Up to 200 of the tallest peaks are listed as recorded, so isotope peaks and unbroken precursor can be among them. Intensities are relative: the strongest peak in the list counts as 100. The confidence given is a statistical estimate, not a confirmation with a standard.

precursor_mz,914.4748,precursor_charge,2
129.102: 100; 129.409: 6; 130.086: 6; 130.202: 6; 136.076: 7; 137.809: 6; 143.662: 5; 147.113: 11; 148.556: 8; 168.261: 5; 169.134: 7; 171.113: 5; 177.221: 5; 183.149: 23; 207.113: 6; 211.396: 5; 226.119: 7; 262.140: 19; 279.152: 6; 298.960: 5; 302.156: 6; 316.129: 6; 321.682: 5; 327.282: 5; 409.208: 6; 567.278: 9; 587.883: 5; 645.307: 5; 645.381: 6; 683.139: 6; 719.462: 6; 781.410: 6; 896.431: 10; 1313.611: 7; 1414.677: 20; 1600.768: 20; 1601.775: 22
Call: KVSVEEFIDTLSAFDK
Reliability: secure, 99%
PTMs: none | Monoisotopic mass: 1826.9302 Da | Share of listed intensity explained: 58% | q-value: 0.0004 | Stretches of unproven order: K1-V2, S3-V4, E5-I8, T10-L11, S12-A13
Matched peaks: 147.113 [y1], 262.140 [y2], 409.208 [y3], 567.278 [y5], 781.410 [y7], 896.431 [y8], 1414.677 [y12], 1600.768 [y14], 129.102 [y1-H2O], 130.086 [y1-NH3], 1601.775 [y14 M+1]

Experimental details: Protein cleavage by trypsin. Mass spectrometer used: Q Exactive.